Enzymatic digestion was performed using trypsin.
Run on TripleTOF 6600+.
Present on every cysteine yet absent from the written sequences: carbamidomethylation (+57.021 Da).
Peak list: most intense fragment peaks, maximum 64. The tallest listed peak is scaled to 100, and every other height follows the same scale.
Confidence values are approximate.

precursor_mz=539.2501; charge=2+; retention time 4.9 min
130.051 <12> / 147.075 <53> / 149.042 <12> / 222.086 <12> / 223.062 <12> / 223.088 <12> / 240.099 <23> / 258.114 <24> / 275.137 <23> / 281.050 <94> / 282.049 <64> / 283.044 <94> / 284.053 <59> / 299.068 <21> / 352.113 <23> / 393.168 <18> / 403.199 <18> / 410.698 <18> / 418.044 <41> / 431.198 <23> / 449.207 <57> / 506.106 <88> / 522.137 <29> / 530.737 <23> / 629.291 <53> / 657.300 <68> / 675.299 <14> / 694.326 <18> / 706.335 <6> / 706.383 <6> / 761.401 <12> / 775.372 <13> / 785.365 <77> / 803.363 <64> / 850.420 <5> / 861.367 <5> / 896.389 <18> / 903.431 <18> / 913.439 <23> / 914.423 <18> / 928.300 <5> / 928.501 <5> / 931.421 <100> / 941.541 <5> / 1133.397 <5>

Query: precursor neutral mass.
Using (m/z − 1.00728) × 2, the mass is 1076.486 Da.

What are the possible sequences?
EYRPEQQQ 0.95

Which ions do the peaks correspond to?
{"931.421": "b(7)", "785.365": "b(6)-H2O", "657.300": "b(5)-H2O", "803.363": "b(6)", "449.207": "b(3)", "629.291": "y(5)", "147.075": "y(1)", "258.114": "y(2)-NH3", "275.137": "y(2)", "431.198": "b(3)-H2O", "530.737": "parent-NH3++", "403.199": "y(3)", "903.431": "a(7)", "675.299": "b(5)", "775.372": "a(6)", "130.051": "y(1)-NH3"}

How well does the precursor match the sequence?
Computed m/z 539.2516, giving -2.8 ppm error.

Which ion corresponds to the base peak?
m/z 931.421 is due to b(7), that is, the first 7 residues (EYRPEQQ), charge 1+.

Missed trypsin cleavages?
The peptide contains none.